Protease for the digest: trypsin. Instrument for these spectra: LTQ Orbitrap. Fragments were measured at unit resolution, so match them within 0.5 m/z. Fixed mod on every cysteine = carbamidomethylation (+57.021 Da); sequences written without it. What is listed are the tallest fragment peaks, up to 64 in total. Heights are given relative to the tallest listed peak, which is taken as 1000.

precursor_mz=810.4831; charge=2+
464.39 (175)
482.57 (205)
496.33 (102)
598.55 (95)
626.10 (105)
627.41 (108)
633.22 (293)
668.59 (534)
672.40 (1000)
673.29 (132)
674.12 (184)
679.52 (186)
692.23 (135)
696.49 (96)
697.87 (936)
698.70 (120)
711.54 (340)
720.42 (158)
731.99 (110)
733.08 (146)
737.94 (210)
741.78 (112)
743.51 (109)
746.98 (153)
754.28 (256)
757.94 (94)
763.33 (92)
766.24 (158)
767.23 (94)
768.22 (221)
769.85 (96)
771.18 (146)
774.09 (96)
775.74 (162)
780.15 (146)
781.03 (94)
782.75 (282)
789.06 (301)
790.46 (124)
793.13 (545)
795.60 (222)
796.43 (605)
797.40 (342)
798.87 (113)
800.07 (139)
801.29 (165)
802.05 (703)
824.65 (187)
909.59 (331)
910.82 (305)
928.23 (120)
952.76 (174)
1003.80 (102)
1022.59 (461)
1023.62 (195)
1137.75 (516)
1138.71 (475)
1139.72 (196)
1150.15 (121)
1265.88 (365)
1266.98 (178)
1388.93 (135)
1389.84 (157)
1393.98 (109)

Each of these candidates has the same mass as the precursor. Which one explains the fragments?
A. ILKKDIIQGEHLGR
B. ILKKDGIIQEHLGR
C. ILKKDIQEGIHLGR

Choice A, ILKKDIIQGEHLGR. Matches (b and y ions) = 16 for A, 12 for B and 14 for C.

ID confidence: 0.99
Ion assignments:
* 482.57 = y4
* 668.59 = y6
* 796.43 = y7
* 909.59 = y8
* 1022.59 = y9
* 1137.75 = y10
* 1265.88 = y11
* 1393.98 = y12
* 697.87 = y12^2+
* 754.28 = y13^2+
* 598.55 = b5
* 711.54 = b6
* 824.65 = b7
* 952.76 = b8
* 1388.93 = b12
* 464.39 = y4-H2O
* 797.40 = y7 13C
* 1023.62 = y9 13C
* 1266.98 = y11 13C